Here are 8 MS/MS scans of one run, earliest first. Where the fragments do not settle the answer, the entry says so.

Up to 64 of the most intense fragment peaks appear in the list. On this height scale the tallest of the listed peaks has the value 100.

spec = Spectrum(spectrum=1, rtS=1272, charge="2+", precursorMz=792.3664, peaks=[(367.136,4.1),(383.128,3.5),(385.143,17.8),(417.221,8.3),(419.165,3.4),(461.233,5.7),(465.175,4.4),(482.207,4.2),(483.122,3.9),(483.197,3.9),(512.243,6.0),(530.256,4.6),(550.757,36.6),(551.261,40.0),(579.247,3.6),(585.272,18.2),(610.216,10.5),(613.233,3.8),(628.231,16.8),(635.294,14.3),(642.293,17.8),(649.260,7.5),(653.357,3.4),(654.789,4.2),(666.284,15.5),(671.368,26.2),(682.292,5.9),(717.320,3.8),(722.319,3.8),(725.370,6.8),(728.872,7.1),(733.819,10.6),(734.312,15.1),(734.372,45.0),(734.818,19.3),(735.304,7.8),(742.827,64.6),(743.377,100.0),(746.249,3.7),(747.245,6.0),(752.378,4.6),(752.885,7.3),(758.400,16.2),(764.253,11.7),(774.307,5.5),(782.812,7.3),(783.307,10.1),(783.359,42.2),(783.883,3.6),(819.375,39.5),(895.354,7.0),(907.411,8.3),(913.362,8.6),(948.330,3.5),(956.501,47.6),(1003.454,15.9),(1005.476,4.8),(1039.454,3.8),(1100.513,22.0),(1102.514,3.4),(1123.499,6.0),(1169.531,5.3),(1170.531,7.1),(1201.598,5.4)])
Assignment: KS(+79.97)STGSPTSPLNAEK
Conf.: low
Other possibilities: KSS(+79.97)TGSPTSPLNAEK, very low
Fragment matches, assuming the first:
- y4, 461.23
- y6, 671.37
- y7, 758.40
- y9, 956.50
- y12, 1201.60
- b3, 383.13
- b6, 628.23
- b9, 913.36
- b11, 1123.50
- b13^2+, 654.79
- y6-H2O, 653.36
- b6-H3PO4, 530.26
- b6-H2O, 610.22
- b9-H2O, 895.35
- precursor-H3PO4^2+, 743.38
- precursor-H2O^2+, 783.36

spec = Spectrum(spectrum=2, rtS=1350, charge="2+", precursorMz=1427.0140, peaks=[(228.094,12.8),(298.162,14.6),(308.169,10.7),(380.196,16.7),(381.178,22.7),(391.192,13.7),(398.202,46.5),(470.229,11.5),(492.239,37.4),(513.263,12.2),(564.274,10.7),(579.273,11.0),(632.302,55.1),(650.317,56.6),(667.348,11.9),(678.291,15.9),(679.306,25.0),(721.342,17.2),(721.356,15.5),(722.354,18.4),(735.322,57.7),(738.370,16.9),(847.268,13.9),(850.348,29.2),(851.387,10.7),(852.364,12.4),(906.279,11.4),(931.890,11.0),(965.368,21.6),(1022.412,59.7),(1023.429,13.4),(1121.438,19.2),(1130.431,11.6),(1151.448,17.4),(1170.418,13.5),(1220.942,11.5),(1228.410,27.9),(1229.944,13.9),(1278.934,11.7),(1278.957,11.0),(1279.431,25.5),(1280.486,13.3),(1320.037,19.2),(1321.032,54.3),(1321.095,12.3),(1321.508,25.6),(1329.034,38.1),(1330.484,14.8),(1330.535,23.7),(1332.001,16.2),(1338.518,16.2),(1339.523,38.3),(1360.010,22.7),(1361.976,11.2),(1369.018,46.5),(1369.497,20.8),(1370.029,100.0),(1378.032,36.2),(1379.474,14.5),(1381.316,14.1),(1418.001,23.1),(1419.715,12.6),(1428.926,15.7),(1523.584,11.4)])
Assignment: QPATPTAAES(+79.97)S(+79.97)EGEGEEGDDGGETESR
Conf.: very high
Other possibilities: none
Fragment matches:
- y3, 391.19
- y4, 492.24
- y7, 735.32
- y8, 850.35
- y9, 965.37
- y10, 1022.41
- y11, 1151.45
- y12, 1280.49
- y15, 1523.58
- y23^2+, 1228.41
- y24^2+, 1278.93
- b4, 398.20
- b7, 667.35
- b8, 738.37
- y24-H3PO4^2+, 1229.94
- b4-H2O, 380.20
- b4-NH3, 381.18
- b6-NH3, 579.27
- b7-NH3, 650.32
- b8-NH3, 721.36
- precursor-H3PO4^2+, 1378.03
- precursor-H2O^2+, 1418.00
- y24^2+ iso1, 1279.43

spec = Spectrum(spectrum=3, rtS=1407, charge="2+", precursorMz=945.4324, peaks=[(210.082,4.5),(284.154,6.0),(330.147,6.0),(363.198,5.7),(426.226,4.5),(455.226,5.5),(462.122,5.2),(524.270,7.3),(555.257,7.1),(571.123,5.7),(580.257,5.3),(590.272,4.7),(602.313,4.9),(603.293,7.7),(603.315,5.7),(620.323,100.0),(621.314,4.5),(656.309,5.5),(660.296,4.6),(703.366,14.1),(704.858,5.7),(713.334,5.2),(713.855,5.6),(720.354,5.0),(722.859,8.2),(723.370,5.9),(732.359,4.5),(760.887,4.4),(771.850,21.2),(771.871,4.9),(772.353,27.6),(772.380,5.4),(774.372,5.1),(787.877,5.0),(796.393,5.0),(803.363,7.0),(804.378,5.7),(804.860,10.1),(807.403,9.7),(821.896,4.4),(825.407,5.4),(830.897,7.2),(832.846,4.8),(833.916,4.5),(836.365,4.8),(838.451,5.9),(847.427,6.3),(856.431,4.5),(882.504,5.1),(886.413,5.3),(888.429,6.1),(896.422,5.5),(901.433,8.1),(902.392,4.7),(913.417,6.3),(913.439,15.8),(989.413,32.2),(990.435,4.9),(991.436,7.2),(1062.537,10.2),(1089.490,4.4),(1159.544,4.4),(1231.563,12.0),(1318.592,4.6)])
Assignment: LSM(+15.99)PQSAAVSTT(+79.97)PPHNR
Conf.: high
Other possibilities: none
Fragment matches:
- y3, 426.23
- y5, 620.32
- y7, 902.39
- y8, 989.41
- y10, 1159.54
- y10^2+, 580.26
- y14^2+, 771.85
- b6, 660.30
- b9, 901.43
- y5-NH3, 603.29
- y6-H3PO4, 703.37
- y14-H3PO4^2+, 722.86
- y15-H3PO4^2+, 796.39
- y15-H2O^2+, 836.37
- b3-H2O, 330.15
- b5-H2O, 555.26
- b7-H2O, 713.33
- precursor-H3PO4^2+, 896.42
- y14^2+ iso1, 772.35

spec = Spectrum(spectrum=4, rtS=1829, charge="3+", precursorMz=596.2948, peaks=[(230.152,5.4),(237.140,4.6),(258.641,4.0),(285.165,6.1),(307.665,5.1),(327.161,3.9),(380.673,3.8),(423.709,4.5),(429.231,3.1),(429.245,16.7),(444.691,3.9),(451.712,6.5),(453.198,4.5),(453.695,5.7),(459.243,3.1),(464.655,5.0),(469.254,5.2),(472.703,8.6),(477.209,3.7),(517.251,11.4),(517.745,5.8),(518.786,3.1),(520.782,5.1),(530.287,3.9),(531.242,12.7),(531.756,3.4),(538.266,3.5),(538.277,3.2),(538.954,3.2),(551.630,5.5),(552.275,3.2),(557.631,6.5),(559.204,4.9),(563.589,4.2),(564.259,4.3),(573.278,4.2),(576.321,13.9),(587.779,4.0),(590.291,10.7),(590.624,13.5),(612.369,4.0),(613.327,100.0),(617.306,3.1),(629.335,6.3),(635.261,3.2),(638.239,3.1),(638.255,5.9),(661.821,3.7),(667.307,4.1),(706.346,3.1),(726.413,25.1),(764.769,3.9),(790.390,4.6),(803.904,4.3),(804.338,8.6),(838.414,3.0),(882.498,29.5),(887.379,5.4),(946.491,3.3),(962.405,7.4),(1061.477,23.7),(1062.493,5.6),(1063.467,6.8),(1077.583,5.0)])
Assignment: RGAPSS(+79.97)PATGVLPSPQGK
Conf.: high
Other possibilities: none
Fragment matches:
- y4, 429.25
- y5^2+, 258.64
- y6, 613.33
- y7, 726.41
- y9, 882.50
- y12^2+, 576.32
- b3, 285.17
- b5, 469.25
- b8, 804.34
- b9^2+, 453.20
- b10, 962.41
- b11, 1061.48
- b11^2+, 531.24
- b12^2+, 587.78
- y11-H2O^2+, 518.79
- b6-H3PO4, 538.28
- b9-H2O, 887.38
- b10-H2O^2+, 472.70
- precursor-H2O^3+, 590.29
- precursor-NH3^3+, 590.62

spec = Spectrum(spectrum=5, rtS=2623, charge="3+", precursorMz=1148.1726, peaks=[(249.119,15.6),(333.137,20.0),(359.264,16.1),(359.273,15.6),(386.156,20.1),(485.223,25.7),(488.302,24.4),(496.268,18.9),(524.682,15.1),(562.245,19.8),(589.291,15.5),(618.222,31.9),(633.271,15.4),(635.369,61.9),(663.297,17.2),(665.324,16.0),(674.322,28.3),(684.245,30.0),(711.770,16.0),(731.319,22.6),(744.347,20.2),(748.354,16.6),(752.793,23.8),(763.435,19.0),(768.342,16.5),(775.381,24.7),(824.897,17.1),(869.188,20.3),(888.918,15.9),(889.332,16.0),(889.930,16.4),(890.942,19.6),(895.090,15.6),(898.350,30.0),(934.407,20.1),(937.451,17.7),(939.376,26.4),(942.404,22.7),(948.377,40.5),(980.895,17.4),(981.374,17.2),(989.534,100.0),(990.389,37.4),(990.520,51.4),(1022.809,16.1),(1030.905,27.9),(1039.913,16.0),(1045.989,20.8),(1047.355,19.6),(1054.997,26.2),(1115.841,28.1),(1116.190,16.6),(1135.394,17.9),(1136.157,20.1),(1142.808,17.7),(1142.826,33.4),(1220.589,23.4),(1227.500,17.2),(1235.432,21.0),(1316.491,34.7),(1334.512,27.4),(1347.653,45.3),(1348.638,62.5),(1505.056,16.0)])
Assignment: RC(+57.02)S(+79.97)VTSM(+15.99)ESTVSSGTQTTVQDDPEQFEVIK
Conf.: moderate
Other possibilities: RC(+57.02)SVTS(+79.97)M(+15.99)ESTVSSGTQTTVQDDPEQFEVIK, very low
Fragment matches, assuming the first:
- y3, 359.26
- y4, 488.30
- y5, 635.37
- y6, 763.44
- y8, 989.53
- y11, 1347.65
- y11^2+, 674.32
- y14^2+, 824.90
- y19^2+, 1055.00
- b5, 684.25
- b8, 1047.36
- b10, 1235.43
- b10^2+, 618.22
- b11, 1334.51
- b17^2+, 948.38
- b22^2+, 1227.50
- y11-H2O^2+, 665.32
- y19-H2O^2+, 1045.99
- b3-H3PO4, 386.16
- b4-H3PO4, 485.22
- b11-H2O, 1316.49
- b16-NH3^2+, 889.33
- b17-H2O^2+, 939.38
- b18-NH3^2+, 990.39
- b19-NH3^2+, 1039.91
- int(SSGT), 333.14

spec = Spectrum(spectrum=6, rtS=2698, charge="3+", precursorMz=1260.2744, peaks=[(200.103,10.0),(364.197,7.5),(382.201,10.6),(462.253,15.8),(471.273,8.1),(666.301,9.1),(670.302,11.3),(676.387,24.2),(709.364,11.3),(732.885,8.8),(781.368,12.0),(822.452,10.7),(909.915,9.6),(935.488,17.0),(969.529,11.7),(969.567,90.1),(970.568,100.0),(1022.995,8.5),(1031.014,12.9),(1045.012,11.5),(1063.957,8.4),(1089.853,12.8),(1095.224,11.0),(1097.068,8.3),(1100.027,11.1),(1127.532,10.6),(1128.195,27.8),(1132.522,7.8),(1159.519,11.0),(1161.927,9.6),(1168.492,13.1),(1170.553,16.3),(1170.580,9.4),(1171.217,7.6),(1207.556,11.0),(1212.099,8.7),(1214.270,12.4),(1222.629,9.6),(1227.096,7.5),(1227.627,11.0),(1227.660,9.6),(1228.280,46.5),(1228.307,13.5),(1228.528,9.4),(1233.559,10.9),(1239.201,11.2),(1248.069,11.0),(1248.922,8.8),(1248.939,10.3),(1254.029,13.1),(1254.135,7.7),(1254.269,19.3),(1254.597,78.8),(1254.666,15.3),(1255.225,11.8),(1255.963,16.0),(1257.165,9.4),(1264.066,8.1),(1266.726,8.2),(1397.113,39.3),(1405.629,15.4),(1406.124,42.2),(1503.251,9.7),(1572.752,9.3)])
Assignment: QAAKPPDLNPETEESIPSRSS(+79.97)PEGPDPPVLTEVSK
Conf.: very low
Other possibilities: QAAKPPDLNPETEESIPSRS(+79.97)SPEGPDPPVLTEVSK, very low; QAAKPPDLNPETEES(+79.97)IPSRSSPEGPDPPVLTEVSK, very low; QAAKPPDLNPETEESIPS(+79.97)RSSPEGPDPPVLTEVSK, very low
Fragment matches, assuming the first:
- y4, 462.25
- y6, 676.39
- y9, 969.57
- y14^2+, 732.89
- b2, 200.10
- b9, 935.49
- b19^2+, 1031.01
- b26^2+, 1405.63
- b4-NH3, 382.20
- b26-NH3^2+, 1397.11
- precursor-H3PO4^3+, 1227.63
- precursor-H2O^3+, 1254.27
- precursor-NH3^3+, 1254.60
- y9 iso1, 970.57
- b26^2+ iso1, 1406.12

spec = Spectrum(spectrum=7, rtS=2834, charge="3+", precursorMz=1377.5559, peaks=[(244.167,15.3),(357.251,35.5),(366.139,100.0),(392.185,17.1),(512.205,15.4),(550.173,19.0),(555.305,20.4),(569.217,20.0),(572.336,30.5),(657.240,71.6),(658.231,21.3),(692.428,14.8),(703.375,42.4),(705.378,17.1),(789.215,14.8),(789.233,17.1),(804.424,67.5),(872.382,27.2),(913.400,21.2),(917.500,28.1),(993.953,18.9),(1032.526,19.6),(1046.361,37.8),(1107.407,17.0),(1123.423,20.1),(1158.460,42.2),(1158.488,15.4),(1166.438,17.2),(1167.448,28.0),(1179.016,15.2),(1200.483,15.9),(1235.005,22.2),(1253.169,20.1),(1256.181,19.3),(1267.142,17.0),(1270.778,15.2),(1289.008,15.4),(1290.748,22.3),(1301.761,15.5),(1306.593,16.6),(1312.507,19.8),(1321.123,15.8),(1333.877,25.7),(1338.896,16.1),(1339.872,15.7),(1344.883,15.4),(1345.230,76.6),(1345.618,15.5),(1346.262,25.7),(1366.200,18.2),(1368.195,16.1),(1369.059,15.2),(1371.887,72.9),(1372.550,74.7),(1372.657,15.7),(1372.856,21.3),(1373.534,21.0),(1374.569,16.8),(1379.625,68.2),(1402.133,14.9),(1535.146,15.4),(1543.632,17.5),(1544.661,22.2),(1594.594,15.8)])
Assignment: YVES(+79.97)DDEKPLDDETVNEDASNENS(+79.97)ENDITMQSLPK
Conf.: low
Other possibilities: YVES(+79.97)DDEKPLDDETVNEDAS(+79.97)NENSENDITMQSLPK, very low; YVES(+79.97)DDEKPLDDET(+79.97)VNEDASNENSENDITMQSLPK, very low
Fragment matches, assuming the first:
- y2, 244.17
- y3, 357.25
- y5, 572.34
- y6, 703.38
- y7, 804.42
- y8, 917.50
- y9, 1032.53
- y20^2+, 1158.46
- b3, 392.19
- b6, 789.23
- b8, 1046.36
- b20^2+, 1166.44
- y5-NH3, 555.31
- precursor-H3PO4^3+, 1344.88
- precursor-NH3^3+, 1371.89

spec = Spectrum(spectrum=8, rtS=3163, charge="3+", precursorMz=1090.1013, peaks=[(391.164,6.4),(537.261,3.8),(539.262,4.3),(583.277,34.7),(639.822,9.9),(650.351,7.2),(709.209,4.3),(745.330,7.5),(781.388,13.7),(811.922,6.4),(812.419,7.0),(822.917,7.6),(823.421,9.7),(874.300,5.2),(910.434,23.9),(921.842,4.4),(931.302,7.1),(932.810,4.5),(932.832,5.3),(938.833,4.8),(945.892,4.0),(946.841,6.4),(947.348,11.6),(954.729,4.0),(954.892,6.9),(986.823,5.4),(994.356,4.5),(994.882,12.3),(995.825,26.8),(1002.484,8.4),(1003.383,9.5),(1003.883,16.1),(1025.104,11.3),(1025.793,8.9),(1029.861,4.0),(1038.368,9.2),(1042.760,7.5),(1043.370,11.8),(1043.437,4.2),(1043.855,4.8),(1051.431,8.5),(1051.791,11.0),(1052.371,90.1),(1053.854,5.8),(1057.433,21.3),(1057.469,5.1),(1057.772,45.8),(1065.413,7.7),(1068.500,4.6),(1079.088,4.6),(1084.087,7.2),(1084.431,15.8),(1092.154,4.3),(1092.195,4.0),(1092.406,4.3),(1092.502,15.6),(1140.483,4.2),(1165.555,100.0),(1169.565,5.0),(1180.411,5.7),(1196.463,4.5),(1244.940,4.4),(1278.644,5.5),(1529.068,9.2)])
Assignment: VLSGNC(+57.02)NHQEGTS(+79.97)S(+79.97)DDELPSAEMIDFQK
Conf.: very low
Other possibilities: VLSGNC(+57.02)NHQEGT(+79.97)S(+79.97)SDDELPSAEMIDFQK, very low; VLSGNC(+57.02)NHQEGT(+79.97)SS(+79.97)DDELPSAEMIDFQK, very low; VLS(+79.97)GNC(+57.02)NHQEGTS(+79.97)SDDELPSAEMIDFQK, very low
Fragment matches, assuming the first:
- y4, 537.26
- y5, 650.35
- y6, 781.39
- y7, 910.43
- y9, 1068.50
- y10, 1165.56
- y10^2+, 583.28
- y11, 1278.64
- y11^2+, 639.82
- y18^2+, 1065.41
- b7, 745.33
- b16^2+, 931.30
- b17^2+, 995.83
- b18^2+, 1052.37
- b17-H3PO4^2+, 946.84
- b17-H2O^2+, 986.82
- b18-H3PO4^2+, 1003.38
- b18-H2O^2+, 1043.37
- b18-NH3^2+, 1043.86
- precursor-H3PO4^3+, 1057.43
- precursor-H2O^3+, 1084.09
- precursor-NH3^3+, 1084.43
- b17-H3PO4^2+ iso1, 947.35
- b18-H3PO4^2+ iso1, 1003.88
- precursor-H3PO4^3+ iso1, 1057.77

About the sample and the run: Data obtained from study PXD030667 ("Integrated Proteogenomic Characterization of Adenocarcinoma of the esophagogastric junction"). In terms of species, the sample is from Homo sapiens. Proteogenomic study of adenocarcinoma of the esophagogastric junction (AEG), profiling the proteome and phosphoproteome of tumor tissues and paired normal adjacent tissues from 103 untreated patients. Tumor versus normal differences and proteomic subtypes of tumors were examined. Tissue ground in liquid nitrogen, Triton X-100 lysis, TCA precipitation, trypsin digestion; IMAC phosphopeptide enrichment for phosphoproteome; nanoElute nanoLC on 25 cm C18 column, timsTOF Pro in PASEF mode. Cleavage enzyme: trypsin.